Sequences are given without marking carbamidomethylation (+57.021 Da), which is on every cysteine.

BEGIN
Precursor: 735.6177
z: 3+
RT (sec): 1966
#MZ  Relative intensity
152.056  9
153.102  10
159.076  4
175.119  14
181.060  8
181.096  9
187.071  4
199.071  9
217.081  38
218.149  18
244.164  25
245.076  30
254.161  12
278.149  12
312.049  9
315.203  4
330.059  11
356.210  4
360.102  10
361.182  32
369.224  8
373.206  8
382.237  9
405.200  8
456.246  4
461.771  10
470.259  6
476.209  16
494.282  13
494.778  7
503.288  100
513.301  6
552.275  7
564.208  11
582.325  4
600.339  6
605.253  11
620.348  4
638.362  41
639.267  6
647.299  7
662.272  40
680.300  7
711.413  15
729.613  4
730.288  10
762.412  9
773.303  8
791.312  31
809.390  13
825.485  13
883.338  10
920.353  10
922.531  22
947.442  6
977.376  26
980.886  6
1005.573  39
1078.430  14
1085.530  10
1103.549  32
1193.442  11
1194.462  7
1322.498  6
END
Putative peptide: DEDEKEHEDTGEEGEDGER (secure, 99%)
Mods: none; Molecular formula: C84H125N25O45; Monoisotopic mass: 2203.8261 Da; Error: +2.3 ppm; Intensity explained: 38%; Observed mass: 2203.831 Da; Order not shown by the fragments: D1-E2, E4-E6, G17-E18
Matched peaks: {"y1+ +R": 175.119, "y3+ +GE": 361.182, "y3++": 181.096, "y4+ +D": 476.209, "y5+ +E": 605.253, "y6+ +G": 662.272, "y7+ +E": 791.312, "y8+ +E": 920.353, "y9+ +G": 977.376, "y10+ +T": 1078.430, "y11+ +D": 1193.442, "y12+ +E": 1322.498, "y13++ +H": 730.288, "y17++": 980.886, "b2+ +DE": 245.076, "b3+ +D": 360.102, "b7+": 883.338, "b9++ +ED": 564.208, "y7-H2O+": 773.303, "a2+": 217.081, "precursor-H2O+++": 729.613}

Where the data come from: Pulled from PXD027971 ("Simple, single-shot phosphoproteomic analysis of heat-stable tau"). The study covers Macaca mulatta and Rattus norvegicus. Proteolytic enzyme: trypsin. Data acquired on Q Exactive.